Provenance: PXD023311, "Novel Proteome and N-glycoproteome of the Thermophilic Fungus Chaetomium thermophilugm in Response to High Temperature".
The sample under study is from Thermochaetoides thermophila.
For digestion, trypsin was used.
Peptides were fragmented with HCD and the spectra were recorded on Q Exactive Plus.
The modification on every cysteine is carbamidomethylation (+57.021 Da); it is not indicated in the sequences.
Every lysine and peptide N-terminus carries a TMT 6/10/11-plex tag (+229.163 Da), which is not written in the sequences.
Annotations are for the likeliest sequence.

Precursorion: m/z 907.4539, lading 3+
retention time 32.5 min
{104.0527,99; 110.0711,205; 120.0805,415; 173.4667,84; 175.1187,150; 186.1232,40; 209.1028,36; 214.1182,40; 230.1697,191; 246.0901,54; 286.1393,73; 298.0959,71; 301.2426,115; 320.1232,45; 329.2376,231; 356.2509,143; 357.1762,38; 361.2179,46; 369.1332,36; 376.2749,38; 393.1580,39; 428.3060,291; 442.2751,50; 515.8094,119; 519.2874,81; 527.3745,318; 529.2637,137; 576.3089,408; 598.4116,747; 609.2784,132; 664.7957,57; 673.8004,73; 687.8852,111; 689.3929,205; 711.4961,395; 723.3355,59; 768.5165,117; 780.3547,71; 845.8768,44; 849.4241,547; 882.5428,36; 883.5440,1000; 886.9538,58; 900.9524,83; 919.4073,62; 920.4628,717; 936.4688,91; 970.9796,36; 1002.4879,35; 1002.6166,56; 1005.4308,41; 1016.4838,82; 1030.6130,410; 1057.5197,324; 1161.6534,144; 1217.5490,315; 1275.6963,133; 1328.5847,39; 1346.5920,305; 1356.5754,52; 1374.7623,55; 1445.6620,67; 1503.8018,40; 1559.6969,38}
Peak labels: 104.0527: immonium M, 110.0711: immonium H, 120.0805: immonium F, 175.1187: y1, 186.1232: int(NV-CO), 209.1028: int(HA), 214.1182: int(NV), 230.1697: cleaved tag, 246.0901: int(MN), 286.1393: int(IGD), 298.0959: int(CH), 301.2426: a1, 320.1232: int(GDF), 329.2376: b1, 357.1762: int(AIGD), 361.2179: y3, 369.1332: int(CHA), 393.1580: int(FMN), 428.3060: b2, 519.2874: y5, 527.3745: b3, 529.2637: y10^2, 576.3089: y6, 598.4116: b4, 609.2784: y11^2, 664.7957: y12-H2O^2, 673.8004: y12^2, 689.3929: y7, 711.4961: b5, 723.3355: y13^2, 768.5165: b6, 780.3547: y14^2, 845.8768: y15^2, 849.4241: y8, 883.5440: b7, 900.9524: b14^2, 919.4073: y16^2, 920.4628: y9, 936.4688: b15^2, 1002.6166: a8, 1005.4308: y18^2, 1016.4838: b16^2, 1030.6130: b8, 1057.5197: y10, 1161.6534: b9, 1217.5490: y11, 1275.6963: b10, 1328.5847: y12-H2O, 1346.5920: y12, 1374.7623: b11, 1445.6620: y13, 1503.8018: b12, 1559.6969: y14
Interpretation: VVVAIGDFMNVECHACIGGTSVR
Assignment confidence: 0.99
Mods: only the fixed ones; Formula: C113[13C]4H191N32[15N]O35S3; Theoretical neutral mass: 2719.3447 Da; Precursor error: -1.8 ppm; Bond coverage: 20 of 22; From protein: ATP-dependent RNA helicase eIF4A (CTHT_0067210, G0SGQ7); Protein positions: 111-133; Neutral mass: 2719.340 Da